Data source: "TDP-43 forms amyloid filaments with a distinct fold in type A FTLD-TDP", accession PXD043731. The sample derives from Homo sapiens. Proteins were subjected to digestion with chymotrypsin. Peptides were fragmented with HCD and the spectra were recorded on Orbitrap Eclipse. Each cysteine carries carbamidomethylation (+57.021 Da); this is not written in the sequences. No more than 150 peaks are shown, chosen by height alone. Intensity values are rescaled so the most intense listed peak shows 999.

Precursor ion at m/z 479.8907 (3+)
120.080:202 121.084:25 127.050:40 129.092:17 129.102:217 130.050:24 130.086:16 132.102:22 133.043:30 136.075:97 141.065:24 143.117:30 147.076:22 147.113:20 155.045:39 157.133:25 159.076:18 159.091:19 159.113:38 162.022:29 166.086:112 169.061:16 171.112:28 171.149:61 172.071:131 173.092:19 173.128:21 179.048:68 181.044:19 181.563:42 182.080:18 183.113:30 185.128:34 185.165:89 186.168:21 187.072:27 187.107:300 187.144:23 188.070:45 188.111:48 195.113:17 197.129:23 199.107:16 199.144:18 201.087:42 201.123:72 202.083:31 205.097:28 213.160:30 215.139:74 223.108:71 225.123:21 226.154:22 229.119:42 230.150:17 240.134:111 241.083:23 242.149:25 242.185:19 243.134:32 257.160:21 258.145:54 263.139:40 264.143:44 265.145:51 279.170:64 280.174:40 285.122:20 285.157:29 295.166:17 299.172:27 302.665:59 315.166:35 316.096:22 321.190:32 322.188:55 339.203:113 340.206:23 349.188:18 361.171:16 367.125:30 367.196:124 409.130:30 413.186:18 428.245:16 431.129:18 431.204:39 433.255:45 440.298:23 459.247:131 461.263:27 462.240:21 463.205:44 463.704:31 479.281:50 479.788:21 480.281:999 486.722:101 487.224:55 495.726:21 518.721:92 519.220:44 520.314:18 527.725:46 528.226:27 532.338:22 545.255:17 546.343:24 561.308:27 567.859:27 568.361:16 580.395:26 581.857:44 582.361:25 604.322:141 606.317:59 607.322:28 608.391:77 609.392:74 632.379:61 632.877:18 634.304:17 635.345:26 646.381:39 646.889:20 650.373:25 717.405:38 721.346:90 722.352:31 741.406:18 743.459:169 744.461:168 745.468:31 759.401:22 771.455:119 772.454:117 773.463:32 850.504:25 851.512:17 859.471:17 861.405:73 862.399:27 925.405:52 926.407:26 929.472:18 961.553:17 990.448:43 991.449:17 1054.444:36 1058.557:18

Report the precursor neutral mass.
1436.650 Da, obtained as 3 × (m/z − 1.00728).

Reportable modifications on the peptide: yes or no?
Yes, report oxidation on M7.

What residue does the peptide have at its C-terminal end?
Phenylalanine (F)

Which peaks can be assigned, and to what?
120.080 -> immonium F, 172.071 -> b_2, 459.247 -> y_3, 367.196 -> b_4-NH3, 166.086 -> y_1, 518.721 -> y_8-H2O^2, 721.346 -> y_5, 861.405 -> y_7-CH4SO, 606.317 -> y_4, 322.188 -> y_2, 925.405 -> y_7, 527.725 -> y_8^2, 519.220 -> y_8-H2O^2+i, 463.205 -> y_7^2, 990.448 -> y_8-CH4SO, 155.045 -> b_2-NH3, 431.204 -> y_7-CH4SO^2, 1054.444 -> y_8, 463.704 -> y_7^2+i, 722.352 -> y_5+i, 285.157 -> b_3, 607.322 -> y_4+i, 528.226 -> y_8^2+i, 926.407 -> y_7+i, 121.084 -> immonium F+i, 495.726 -> y_8-CH4SO^2, 257.160 -> a_3, 991.449 -> y_8-CH4SO+i, 361.171 -> y_5^2

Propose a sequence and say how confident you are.
GNLVEGM(ox)DFHRF [near certain]